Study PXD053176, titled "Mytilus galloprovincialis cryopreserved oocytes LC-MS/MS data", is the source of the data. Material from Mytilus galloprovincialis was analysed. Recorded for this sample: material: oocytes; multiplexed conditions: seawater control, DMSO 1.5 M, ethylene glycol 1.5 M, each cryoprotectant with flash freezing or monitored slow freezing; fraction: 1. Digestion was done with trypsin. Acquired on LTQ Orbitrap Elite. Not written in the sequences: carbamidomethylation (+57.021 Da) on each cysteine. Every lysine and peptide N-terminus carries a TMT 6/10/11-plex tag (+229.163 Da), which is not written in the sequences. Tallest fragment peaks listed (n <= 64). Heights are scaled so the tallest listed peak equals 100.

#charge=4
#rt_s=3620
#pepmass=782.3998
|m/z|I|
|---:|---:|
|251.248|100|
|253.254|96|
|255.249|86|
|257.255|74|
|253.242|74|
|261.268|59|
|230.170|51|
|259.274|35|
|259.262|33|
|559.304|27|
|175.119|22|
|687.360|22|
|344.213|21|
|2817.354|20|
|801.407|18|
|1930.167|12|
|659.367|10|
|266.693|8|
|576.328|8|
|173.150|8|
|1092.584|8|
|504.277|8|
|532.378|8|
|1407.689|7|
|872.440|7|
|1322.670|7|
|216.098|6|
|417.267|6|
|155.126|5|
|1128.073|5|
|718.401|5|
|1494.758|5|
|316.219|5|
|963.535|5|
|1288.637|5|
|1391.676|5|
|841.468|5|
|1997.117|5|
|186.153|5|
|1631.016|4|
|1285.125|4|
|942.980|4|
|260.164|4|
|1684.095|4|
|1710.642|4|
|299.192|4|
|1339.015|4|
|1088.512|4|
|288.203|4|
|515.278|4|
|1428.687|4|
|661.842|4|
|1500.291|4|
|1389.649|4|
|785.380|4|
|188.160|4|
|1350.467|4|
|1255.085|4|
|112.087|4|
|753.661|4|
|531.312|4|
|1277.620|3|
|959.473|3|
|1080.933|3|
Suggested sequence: NTNQNASEETEKTEENTSEKR
ID confidence: very strong
Monoisotopic mass: 3125.5681 Da | Matched intensity: 25% | Bond coverage: 12 of 20 | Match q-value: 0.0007 | Precursor neutral mass: 3125.570 Da | Order not fixed by the main ion series: T2-N3, E9-K12, T13-E14, N16-E19
Explained peaks:
112.087  Imm-R-NH3
175.119  y1
230.170  whole tag
266.693  y2^2
316.219  a1
344.213  b1
417.267  a2
531.312  a3
532.378  y2
559.304  b3
659.367  a4
661.842  y9^2
687.360  b4
801.407  b5
872.440  b6
959.473  b7
963.535  y6
1088.512  b8
1092.584  y7
1128.073  y15^2
1322.670  y9